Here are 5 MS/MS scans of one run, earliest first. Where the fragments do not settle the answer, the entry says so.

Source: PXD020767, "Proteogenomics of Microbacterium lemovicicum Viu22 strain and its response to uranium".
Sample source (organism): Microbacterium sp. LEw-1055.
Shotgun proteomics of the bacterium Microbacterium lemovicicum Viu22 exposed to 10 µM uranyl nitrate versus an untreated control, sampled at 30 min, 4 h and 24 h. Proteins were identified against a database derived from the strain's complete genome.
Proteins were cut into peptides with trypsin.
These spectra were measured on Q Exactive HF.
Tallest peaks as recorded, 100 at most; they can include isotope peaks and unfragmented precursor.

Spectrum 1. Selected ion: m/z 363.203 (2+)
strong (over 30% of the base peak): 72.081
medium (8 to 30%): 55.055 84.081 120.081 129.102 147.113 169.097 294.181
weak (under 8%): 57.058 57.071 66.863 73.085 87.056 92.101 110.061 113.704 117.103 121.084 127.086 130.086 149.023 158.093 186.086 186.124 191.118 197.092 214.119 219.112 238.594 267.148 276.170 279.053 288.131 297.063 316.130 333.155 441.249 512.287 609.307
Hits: no confident match
Measured neutral mass: 724.391 Da

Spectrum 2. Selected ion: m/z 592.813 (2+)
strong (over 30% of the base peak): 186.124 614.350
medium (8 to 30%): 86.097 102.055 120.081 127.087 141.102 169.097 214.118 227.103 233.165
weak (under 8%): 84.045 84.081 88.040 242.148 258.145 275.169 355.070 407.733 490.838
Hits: unassigned
Measured neutral mass: 1183.611 Da

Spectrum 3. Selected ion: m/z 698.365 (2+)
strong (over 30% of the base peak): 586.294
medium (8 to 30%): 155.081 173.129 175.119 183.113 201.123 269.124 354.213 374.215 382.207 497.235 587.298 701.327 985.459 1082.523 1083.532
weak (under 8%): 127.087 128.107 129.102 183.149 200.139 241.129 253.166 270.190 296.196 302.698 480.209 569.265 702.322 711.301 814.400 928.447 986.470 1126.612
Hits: unassigned
Measured neutral mass: 1394.715 Da

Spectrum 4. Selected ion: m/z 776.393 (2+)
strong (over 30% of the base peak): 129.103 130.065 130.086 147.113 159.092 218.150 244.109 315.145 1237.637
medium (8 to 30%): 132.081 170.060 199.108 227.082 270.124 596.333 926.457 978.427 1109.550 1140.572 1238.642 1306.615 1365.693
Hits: not identified
Measured neutral mass: 1550.771 Da

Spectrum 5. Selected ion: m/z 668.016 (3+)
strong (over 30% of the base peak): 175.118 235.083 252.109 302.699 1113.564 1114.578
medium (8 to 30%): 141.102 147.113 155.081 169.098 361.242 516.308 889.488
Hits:
- NHQGPLAGLPAEYHLLDR with an M+1 precursor (prob. 35%)
Measured neutral mass: 2001.026 Da (M+1 peak)
Annotated peaks: 175.118: y1 | 516.308: y4 | 1113.564: y9 | 252.109: b2 | 235.083: b2-17 | 141.102: int. PA-28 | 155.081: int. GP | 169.098: int. PA